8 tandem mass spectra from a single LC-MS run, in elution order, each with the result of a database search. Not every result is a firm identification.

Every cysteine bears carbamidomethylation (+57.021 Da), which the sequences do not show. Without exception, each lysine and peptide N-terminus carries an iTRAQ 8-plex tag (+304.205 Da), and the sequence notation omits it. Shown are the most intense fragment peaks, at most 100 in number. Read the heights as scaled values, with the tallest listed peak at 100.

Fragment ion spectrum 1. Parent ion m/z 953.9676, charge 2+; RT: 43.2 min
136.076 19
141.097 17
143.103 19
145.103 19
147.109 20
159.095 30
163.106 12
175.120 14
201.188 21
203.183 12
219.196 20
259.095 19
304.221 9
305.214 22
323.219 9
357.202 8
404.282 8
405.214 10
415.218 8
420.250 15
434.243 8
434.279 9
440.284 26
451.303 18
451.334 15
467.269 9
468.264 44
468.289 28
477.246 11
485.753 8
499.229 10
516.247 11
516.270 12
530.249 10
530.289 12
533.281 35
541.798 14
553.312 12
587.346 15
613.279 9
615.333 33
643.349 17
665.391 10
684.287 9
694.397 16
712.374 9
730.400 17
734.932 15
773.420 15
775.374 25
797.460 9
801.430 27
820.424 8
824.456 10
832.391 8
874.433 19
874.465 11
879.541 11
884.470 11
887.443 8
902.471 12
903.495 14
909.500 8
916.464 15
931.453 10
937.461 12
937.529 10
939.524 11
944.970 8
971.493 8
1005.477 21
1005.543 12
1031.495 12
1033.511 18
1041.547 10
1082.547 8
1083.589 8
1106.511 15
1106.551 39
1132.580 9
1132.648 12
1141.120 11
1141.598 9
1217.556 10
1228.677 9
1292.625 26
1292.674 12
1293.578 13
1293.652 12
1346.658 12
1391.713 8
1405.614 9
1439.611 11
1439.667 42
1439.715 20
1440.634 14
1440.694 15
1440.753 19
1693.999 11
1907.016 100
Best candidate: YFWTMVNQPNFR
Match probability: 99%
Bonds covered: 8 of 11
Order not shown by the fragments: N7-Q8, P9-F11
Peak assignments:
| m/z | ion |
|---|---|
| 136.08 | Y immonium |
| 175.12 | y1+ |
| 305.21 | intact tag |
| 440.28 | a1+ |
| 468.26 | b1+ |
| 516.25 | y4-NH3+ |
| 533.28 | y4+ |
| 587.35 | a2+ |
| 615.33 | b2+ |
| 773.42 | a3+ |
| 775.37 | y6+ |
| 801.43 | b3+ |
| 874.47 | y7+ |
| 884.47 | b4-H2O+ |
| 902.47 | b4+ |
| 944.97 | parent-H2O++ |
| 1005.48 | y8+ |
| 1033.51 | b5+ |
| 1106.55 | y9+ |
| 1132.58 | b6+ |
| 1292.63 | y10+ |
| 1439.67 | y11+ |
| 1440.69 | y11+ M+1 |

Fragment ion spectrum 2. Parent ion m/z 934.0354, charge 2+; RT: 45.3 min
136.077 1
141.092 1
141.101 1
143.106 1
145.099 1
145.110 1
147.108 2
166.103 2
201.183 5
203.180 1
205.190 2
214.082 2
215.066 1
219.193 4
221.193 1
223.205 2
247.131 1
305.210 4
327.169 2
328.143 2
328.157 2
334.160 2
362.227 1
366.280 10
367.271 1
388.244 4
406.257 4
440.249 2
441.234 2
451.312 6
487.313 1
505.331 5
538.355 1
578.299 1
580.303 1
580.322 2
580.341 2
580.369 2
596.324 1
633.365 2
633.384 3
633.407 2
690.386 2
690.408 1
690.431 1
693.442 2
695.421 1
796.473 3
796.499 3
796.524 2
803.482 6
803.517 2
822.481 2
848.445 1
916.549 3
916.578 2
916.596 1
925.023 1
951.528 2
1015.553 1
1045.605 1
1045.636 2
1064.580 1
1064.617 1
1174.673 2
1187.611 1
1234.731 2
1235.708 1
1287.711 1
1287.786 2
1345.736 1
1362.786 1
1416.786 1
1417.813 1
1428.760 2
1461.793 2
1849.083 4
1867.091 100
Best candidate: TVQGLIEELEK
Match probability: 99%
Bonds covered: 10 of 10
Order not shown by the fragments: none
Peak assignments:
| m/z | ion |
|---|---|
| 305.21 | intact tag |
| 406.26 | b1+ |
| 451.31 | y1+ |
| 487.31 | b2-H2O+ |
| 505.33 | b2+ |
| 580.34 | y7-H2O++ |
| 580.37 | y2+ |
| 633.38 | b3+ |
| 690.41 | b4+ |
| 693.44 | y3+ |
| 803.48 | b5+ |
| 822.48 | y4+ |
| 916.58 | b6+ |
| 925.02 | parent-H2O++ |
| 951.53 | y5+ |
| 1045.61 | b7+ |
| 1064.62 | y6+ |
| 1174.67 | b8+ |
| 1234.73 | y8+ |
| 1287.71 | b9+ |
| 1345.74 | y9-NH3+ |
| 1362.79 | y9+ |
| 1416.79 | b10+ |
| 1417.81 | b10+ M+1 |
| 1461.79 | y10+ |
| 1867.09 | parent+ |

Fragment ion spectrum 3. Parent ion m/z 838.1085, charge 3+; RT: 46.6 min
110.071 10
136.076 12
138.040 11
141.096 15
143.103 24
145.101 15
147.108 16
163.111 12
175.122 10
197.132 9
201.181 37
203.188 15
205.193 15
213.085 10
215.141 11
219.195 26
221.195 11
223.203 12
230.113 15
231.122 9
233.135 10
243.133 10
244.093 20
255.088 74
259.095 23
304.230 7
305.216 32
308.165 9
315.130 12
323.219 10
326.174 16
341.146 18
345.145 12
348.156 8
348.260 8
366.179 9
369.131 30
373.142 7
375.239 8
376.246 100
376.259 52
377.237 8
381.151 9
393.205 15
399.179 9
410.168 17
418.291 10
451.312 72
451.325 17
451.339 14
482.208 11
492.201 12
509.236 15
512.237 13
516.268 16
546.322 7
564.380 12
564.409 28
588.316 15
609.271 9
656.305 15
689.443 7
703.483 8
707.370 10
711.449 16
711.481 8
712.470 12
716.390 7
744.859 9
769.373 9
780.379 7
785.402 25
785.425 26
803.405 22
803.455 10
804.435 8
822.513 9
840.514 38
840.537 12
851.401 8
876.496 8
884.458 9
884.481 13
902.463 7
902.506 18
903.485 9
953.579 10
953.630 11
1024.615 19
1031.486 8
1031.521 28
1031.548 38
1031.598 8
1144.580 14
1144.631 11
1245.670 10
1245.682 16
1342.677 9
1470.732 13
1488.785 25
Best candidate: APDQSVELTNEAIEFLK
Match probability: 99%
Bonds covered: 14 of 16
Order not shown by the fragments: P2-D3, N10-E11
Peak assignments:
| m/z | ion |
|---|---|
| 305.22 | intact tag |
| 315.13 | internal NEA |
| 341.15 | internal PDQ |
| 345.15 | internal TNE |
| 348.26 | a1+ |
| 376.25 | b1+ |
| 451.31 | y1+ |
| 564.41 | y2+ |
| 588.32 | b3+ |
| 711.48 | y3+ |
| 716.39 | b4+ |
| 785.40 | b5-H2O+ |
| 803.41 | b5+ |
| 822.51 | y4-H2O+ |
| 840.51 | y4+ |
| 884.48 | b6-H2O+ |
| 902.51 | b6+ |
| 953.58 | y5+ |
| 1024.62 | y6+ |
| 1031.52 | b7+ |
| 1144.63 | b8+ |
| 1245.67 | b9+ |
| 1342.68 | b10-NH3+ |
| 1470.73 | b11-H2O+ |
| 1488.79 | b11+ |

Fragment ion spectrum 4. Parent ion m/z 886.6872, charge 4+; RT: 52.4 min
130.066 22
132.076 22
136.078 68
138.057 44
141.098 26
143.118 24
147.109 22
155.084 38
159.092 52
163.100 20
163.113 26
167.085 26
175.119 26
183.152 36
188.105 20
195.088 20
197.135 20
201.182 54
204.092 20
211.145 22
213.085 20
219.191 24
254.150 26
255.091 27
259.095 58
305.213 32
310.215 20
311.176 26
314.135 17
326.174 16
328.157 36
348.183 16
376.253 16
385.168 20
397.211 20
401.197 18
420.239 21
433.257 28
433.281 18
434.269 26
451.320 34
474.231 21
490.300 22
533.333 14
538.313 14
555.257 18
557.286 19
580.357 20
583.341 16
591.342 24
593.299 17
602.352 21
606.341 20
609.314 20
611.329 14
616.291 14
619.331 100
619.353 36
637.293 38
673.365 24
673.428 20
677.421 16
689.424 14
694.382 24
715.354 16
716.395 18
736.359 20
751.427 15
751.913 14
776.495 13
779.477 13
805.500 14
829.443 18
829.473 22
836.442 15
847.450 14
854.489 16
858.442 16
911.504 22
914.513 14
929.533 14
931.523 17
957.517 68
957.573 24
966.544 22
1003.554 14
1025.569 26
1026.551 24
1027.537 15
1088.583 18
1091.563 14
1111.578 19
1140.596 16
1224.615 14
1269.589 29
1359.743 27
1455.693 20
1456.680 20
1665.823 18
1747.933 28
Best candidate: QGEPLQPGVGYYVWPLWEDNGGLTLGHTR
Match probability: 99%
Bonds covered: 16 of 28
Order not shown by the fragments: P7-G8, V9-W14, P15-L16, G22-T24, L25-T28
Peak assignments:
| m/z | ion |
|---|---|
| 136.08 | Y immonium |
| 159.09 | W immonium |
| 175.12 | y1+ |
| 254.15 | internal PGV |
| 305.21 | intact tag |
| 311.18 | internal PGVG |
| 397.21 | internal GEPL |
| 433.28 | b1+ |
| 474.23 | internal PGVGY |
| 490.30 | b2+ |
| 583.34 | y5+ |
| 591.34 | a3+ |
| 619.33 | b3+ |
| 637.29 | internal PGVGYY |
| 716.40 | b4+ |
| 779.48 | y7-H2O+ |
| 829.47 | b5+ |
| 836.44 | y8-H2O+ |
| 854.49 | y8+ |
| 911.50 | y9+ |
| 929.53 | a6+ |
| 957.52 | b6+ |
| 1025.57 | y10+ |
| 1111.58 | b8+ |
| 1140.60 | y11+ |
| 1269.59 | y12+ |
| 1455.69 | y13+ |
| 1456.68 | y13+ M+1 |
| 1665.82 | y15+ |

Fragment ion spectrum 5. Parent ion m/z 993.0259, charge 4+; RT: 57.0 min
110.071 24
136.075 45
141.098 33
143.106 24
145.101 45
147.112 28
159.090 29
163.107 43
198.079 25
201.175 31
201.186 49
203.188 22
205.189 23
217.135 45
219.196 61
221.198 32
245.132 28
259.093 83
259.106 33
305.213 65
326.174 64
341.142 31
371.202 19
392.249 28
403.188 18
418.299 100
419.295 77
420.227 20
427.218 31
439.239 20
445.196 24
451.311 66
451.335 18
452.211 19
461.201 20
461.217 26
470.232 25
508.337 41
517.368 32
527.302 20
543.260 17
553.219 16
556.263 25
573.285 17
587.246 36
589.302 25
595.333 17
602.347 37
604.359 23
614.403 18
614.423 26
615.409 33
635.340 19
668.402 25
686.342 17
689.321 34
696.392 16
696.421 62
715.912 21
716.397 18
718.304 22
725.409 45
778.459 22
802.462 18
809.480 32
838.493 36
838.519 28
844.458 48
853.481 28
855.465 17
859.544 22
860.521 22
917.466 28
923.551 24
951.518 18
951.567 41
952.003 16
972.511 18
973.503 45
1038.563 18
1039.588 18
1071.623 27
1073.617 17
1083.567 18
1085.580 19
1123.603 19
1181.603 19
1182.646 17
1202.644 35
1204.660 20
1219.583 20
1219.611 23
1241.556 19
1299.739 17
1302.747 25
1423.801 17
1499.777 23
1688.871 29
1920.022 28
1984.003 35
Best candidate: SYLGIIHDVQSSTLTPLDIPFTDLDNITSGK
Match probability: 99%
Bonds covered: 16 of 30
Order not shown by the fragments: Y2-L3, H7-D8, S11-T13, L14-T15, P16-L24, T28-S29
Peak assignments:
| m/z | ion |
|---|---|
| 110.07 | H immonium |
| 136.08 | Y immonium |
| 305.21 | intact tag |
| 326.17 | internal PLD |
| 392.25 | b1+ |
| 427.22 | internal TPLD |
| 445.20 | internal TDLD |
| 451.31 | y1+ |
| 461.20 | internal PFTD |
| 508.34 | y2+ |
| 527.30 | a2+ |
| 602.35 | b8++ |
| 668.40 | b3+ |
| 689.32 | internal PFTDLD |
| 696.42 | y4+ |
| 715.91 | b10++ |
| 725.41 | b4+ |
| 809.48 | y5+ |
| 838.49 | b5+ |
| 844.46 | b13-H2O++ |
| 853.48 | b13++ |
| 923.55 | y6+ |
| 951.52 | b15-H2O++ |
| 951.57 | b6+ |
| 952.00 | b15-NH3++ |
| 1038.56 | y7+ |
| 1123.60 | y18-H2O++ |
| 1302.75 | b9+ |
| 1499.78 | b11-H2O+ |
| 1688.87 | b13-NH3+ |
| 1920.02 | b15+ |

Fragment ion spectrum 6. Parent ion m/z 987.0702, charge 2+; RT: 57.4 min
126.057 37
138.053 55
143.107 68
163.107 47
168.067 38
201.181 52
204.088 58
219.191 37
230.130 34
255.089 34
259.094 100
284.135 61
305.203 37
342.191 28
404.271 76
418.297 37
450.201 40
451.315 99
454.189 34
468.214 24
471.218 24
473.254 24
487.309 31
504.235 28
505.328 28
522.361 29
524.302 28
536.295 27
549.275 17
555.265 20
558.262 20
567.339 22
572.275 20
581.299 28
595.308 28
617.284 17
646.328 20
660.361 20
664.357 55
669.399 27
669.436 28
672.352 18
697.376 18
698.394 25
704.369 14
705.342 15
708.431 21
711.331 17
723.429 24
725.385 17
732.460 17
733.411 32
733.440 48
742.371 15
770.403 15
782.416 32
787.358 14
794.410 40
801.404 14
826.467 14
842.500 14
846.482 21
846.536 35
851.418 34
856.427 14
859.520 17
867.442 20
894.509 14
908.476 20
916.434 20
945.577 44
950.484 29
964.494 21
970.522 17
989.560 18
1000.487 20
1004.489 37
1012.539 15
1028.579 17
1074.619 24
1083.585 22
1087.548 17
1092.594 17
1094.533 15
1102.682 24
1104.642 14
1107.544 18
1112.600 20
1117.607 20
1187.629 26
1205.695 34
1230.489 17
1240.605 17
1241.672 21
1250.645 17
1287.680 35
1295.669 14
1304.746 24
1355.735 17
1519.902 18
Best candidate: VTLDLVEMVFAK
Match probability: 70%
Next best: VTIDLVEMVFAK (confidence 30%)
The I/L forms fit the peaks equally well.
Peak assignments (first sequence):
| m/z | ion |
|---|---|
| 404.27 | b1+ |
| 451.32 | y1+ |
| 487.31 | b2-H2O+ |
| 505.33 | b2+ |
| 522.36 | y2+ |
| 669.40 | y9-H2O++ |
| 669.44 | y3+ |
| 733.44 | b4+ |
| 846.54 | b5+ |
| 945.58 | b6+ |
| 1028.58 | y6+ |
| 1074.62 | b7+ |
| 1187.63 | b8-H2O+ |
| 1205.70 | b8+ |
| 1304.75 | b9+ |
| 1355.74 | y9+ |

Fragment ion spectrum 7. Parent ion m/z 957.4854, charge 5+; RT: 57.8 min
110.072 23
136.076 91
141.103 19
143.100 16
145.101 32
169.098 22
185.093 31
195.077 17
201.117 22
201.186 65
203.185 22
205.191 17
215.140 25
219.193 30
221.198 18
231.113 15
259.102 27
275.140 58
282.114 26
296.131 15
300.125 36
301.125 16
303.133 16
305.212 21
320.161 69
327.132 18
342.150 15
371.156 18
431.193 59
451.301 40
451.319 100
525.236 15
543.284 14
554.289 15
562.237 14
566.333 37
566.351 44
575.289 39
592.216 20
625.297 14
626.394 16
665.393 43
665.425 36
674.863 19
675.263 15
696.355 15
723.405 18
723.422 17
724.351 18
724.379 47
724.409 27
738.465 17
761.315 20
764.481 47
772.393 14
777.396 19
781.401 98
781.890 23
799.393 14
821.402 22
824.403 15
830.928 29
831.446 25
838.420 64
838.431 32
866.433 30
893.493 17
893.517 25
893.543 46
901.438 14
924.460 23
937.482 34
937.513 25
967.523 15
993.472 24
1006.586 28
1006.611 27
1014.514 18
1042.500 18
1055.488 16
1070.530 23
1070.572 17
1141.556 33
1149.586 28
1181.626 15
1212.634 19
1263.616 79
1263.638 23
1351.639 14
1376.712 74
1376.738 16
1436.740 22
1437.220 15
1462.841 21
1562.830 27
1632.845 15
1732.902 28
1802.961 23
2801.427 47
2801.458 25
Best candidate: FRNDVPDGGLANVAATVMNLHGFVAPSDYETTLIEVVDK
Match probability: 60%
Peak assignments:
| m/z | ion |
|---|---|
| 110.07 | H immonium |
| 136.08 | Y immonium |
| 305.21 | intact tag |
| 451.32 | y1+ |
| 566.35 | y2+ |
| 665.43 | y3+ |
| 764.48 | y4+ |
| 772.39 | b12-NH3++ |
| 893.52 | y5+ |
| 1006.61 | y6+ |
| 1212.63 | y19++ |
| 1562.83 | y26++ |

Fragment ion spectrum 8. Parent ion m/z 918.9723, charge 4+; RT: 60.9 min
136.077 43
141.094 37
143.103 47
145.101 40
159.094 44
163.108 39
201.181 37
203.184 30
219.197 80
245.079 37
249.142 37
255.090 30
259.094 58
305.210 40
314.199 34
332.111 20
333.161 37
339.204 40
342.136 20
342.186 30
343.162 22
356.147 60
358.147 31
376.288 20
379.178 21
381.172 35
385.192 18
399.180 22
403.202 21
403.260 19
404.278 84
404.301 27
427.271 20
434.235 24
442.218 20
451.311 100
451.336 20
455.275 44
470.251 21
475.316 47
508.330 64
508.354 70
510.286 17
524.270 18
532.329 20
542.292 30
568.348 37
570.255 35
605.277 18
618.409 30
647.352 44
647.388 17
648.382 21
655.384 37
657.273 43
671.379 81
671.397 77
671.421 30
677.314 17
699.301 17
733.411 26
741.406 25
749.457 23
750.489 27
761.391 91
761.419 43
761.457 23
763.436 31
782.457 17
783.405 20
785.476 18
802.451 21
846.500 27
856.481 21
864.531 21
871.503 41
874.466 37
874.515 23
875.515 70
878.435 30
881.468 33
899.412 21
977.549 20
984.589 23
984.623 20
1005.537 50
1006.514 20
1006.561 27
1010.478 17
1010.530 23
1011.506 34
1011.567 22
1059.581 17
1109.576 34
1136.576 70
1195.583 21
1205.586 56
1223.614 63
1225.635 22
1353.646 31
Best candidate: VAGDNIMMSPPFIISPEEVDELISIYGK
Match probability: 99%
Bonds covered: 15 of 27
Order not shown by the fragments: P10-V19, D20-L22, S24-I25
Peak assignments:
| m/z | ion |
|---|---|
| 136.08 | Y immonium |
| 305.21 | intact tag |
| 343.16 | internal DNI |
| 356.15 | internal PEE |
| 376.29 | a1+ |
| 404.28 | b1+ |
| 427.27 | y5-H2O++ |
| 451.31 | y1+ |
| 475.32 | b2+ |
| 508.33 | y2+ |
| 532.33 | b3+ |
| 568.35 | internal PPFII |
| 647.35 | b4+ |
| 655.38 | internal PPFIIS |
| 671.38 | y9++ |
| 671.40 | y3+ |
| 733.41 | a5+ |
| 761.42 | b5+ |
| 846.50 | a6+ |
| 856.48 | b6-H2O+ |
| 871.50 | y5+ |
| 874.52 | b6+ |
| 984.59 | y6+ |
| 1005.54 | b7+ |
| 1136.58 | b8+ |
| 1205.59 | b9-H2O+ |
| 1223.61 | b9+ |
| 1225.64 | y19++ |

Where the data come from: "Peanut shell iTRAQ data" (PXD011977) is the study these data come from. This one is from Arachis hypogaea. Conditions of this sample: run type: fraction series; material: shell; extract: high-pH reversed-phase peptide fraction; itraq channels: mixed treatment conditions. The protease used was trypsin. MS used: TripleTOF 5600.